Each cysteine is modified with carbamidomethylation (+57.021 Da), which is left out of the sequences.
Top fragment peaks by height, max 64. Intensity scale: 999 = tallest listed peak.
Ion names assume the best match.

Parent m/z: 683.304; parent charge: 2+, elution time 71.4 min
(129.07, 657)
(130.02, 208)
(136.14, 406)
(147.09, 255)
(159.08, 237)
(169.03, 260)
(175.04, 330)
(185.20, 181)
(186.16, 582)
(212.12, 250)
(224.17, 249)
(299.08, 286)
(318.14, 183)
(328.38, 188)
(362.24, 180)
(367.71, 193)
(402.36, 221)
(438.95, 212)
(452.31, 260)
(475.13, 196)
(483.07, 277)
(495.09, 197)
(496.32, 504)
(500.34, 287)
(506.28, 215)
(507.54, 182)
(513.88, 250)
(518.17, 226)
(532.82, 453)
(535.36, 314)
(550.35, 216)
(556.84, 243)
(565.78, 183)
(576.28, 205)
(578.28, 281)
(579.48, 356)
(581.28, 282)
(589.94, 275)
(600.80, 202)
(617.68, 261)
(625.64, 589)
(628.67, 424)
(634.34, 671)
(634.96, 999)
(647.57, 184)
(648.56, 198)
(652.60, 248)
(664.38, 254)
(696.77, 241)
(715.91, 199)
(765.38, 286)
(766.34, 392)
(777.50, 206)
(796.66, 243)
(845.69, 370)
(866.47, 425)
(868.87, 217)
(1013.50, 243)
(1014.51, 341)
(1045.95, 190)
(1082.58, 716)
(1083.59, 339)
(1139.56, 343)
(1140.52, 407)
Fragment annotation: 175.04 -> y1 | 186.16 -> b2 | 318.14 -> y2-NH3 | 402.36 -> b4-H3PO4 | 500.34 -> b4 | 535.36 -> y4 | 634.34 -> precursor-H3PO4(2+) | 664.38 -> y5 | 765.38 -> y6 | 866.47 -> y7 | 1013.50 -> y8 or b9-H2O | 1082.58 -> y9-H3PO4 | 1083.59 -> y9-H3PO4 13C | 1139.56 -> y10-H3PO4
Best candidate: KGS[Phospho]FTTELSCR
Chance of being right: 99%
Mods: phosphorylation on S3 | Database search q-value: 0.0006 | Protein: Protein PSP1 (PSP1, P50896) | Residues: 518-528 | Taxon: Saccharomyces cerevisiae | Observed mass: 1364.593 Da | Residues the ladder does not order: K1-G2, S3-F4, L8-C10

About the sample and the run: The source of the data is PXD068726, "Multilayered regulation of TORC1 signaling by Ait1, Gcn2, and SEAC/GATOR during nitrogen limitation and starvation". Sample origin: Saccharomyces cerevisiae. Proteolytic enzyme: trypsin. Spectra from Orbitrap Fusion Lumos. The fragment scans are low resolution (about ±0.5 m/z).